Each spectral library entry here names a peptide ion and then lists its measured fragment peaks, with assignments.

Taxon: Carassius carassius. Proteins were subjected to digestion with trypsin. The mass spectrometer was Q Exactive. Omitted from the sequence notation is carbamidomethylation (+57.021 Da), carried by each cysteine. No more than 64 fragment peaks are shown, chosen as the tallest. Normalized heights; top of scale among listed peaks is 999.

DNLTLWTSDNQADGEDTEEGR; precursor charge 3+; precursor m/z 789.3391
159.091 <61> [Imm-W]
162.498 <27>
162.546 <55>
162.558 <21>
175.119 <54> [y(1)]
177.791 <26>
185.055 <28> [internal-SD-H2O]
187.145 <26>
195.085 <26>
197.129 <28>
203.066 <25> [internal-SD]
212.067 <39> [b(2)-H2O]
213.050 <29> [b(2)-NH3]
230.077 <457> [b(2)]
232.140 <148> [y(2)]
243.109 <30> [internal-NQ]
269.160 <34>
288.135 <43> [internal-WT]
296.125 <60>
317.111 <37> [internal-SDN]
343.161 <136> [b(3)]
354.179 <36>
361.183 <131> [y(3)]
409.171 <75> [y(7)-H2O++]
418.743 <72>
426.197 <359> [b(4)-H2O]
427.189 <56>
439.072 <35>
443.224 <39>
444.210 <153> [b(4)]
490.227 <65> [y(4)]
504.253 <40>
511.176 <48>
539.281 <270> [b(5)-H2O]
546.209 <48>
591.271 <382> [y(5)]
595.240 <54> [y(11)-NH3++]
650.211 <153>
656.374 <443>
706.298 <463> [y(6)]
715.266 <51>
725.374 <53>
732.284 <72>
743.373 <80> [b(6)]
823.439 <176>
825.414 <56>
835.350 <67> [y(7)]
883.500 <76>
884.493 <95>
885.512 <67>
892.361 <779> [y(8)]
920.393 <57>
967.433 <197>
989.373 <74> [y(9)-H2O]
997.590 <187>
999.507 <100>
1007.389 <999> [y(9)]
1038.484 <82>
1078.424 <707> [y(10)]
1155.618 <66>
1182.658 <80>
1185.575 <82>
1206.483 <89> [y(11)]
1522.600 <82> [y(14)]
Reliability: 0.99

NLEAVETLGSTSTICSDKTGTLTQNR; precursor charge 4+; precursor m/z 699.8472
162.493 <44>
175.119 <38> [y(1)]
183.113 <90>
187.144 <51>
200.139 <408> [a(2)]
211.108 <87> [b(2)-NH3]
228.134 <225> [b(2)]
324.156 <35>
340.153 <29> [b(3)-NH3]
357.177 <139> [b(3)]
363.096 <44> [internal-CSD]
383.192 <29>
411.189 <46> [b(4)-NH3]
417.219 <56> [y(3)]
418.673 <34>
428.214 <105> [b(4)]
494.225 <34>
512.235 <41>
518.266 <237> [y(4)]
527.284 <54> [b(5)]
546.803 <33>
612.301 <37>
631.350 <94> [y(5)]
650.008 <116>
681.821 <34> [y(12)-H2O++]
722.333 <35>
732.401 <74> [y(6)]
738.363 <54> [y(13)-H2O++]
739.362 <126> [b(7)-H2O]
740.348 <107> [b(7)-NH3]
747.362 <177>
747.873 <151>
757.379 <41> [b(7)]
788.899 <48> [y(14)-H2O++]
789.420 <287> [y(7)]
797.897 <151> [y(14)++]
811.000 <34>
832.406 <77> [y(15)-H2O++]
841.406 <419> [y(15)++]
841.920 <209>
890.467 <357> [y(8)]
908.927 <52>
927.946 <42>
935.455 <63> [y(17)++]
954.960 <54> [y(18)-H2O++]
963.961 <198> [y(18)++]
1002.980 <53>
1011.491 <47> [y(19)-H2O++]
1018.561 <122> [y(9)]
1021.003 <103>
1053.019 <68>
1117.528 <42>
1220.637 <59>
1380.653 <851> [y(12)]
1621.737 <50>
1719.487 <55>
1764.848 <111> [y(16)-H2O]
1782.861 <432> [y(16)]
1870.896 <137>
1890.896 <441>
1908.913 <413> [y(18)-H2O]
1926.915 <999> [y(18)]
2028.535 <51>
2628.627 <60>
Reliability: 0.99